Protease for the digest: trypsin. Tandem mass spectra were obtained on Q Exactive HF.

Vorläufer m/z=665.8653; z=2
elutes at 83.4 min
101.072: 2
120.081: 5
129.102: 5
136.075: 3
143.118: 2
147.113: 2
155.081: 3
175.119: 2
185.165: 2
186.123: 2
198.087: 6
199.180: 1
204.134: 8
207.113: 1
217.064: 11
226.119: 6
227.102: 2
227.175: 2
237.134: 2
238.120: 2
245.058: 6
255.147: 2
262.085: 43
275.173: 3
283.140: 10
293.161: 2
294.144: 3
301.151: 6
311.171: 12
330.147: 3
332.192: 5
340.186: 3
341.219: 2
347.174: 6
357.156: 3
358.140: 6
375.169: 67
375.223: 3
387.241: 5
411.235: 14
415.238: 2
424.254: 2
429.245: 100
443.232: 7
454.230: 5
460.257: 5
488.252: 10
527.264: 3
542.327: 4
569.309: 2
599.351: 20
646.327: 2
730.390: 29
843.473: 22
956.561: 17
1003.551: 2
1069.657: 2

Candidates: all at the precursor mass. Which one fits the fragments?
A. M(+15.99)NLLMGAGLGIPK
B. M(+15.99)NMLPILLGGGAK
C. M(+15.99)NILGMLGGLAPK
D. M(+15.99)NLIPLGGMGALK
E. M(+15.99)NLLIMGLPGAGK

Candidate E.

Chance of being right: 99%
Annotated peaks:
129.10  y1-H2O
147.11  y1
155.08  internal PG
186.12  y2-H2O
198.09  b2-CH4SO
199.18  internal LL-CO
204.13  y2
226.12  internal PGA
227.18  internal LL
245.06  b2-NH3
262.09  b2
275.17  y3
283.14  internal PGAG
311.17  b3-CH4SO
332.19  y4
341.22  internal NLL
347.17  a3
357.16  b3-H2O
358.14  b3-NH3
375.17  b3
415.24  internal LIMG
424.25  b4-CH4SO
429.25  y5
460.26  a4
488.25  b4
542.33  y6
599.35  y7
730.39  y8
843.47  y9
956.56  y10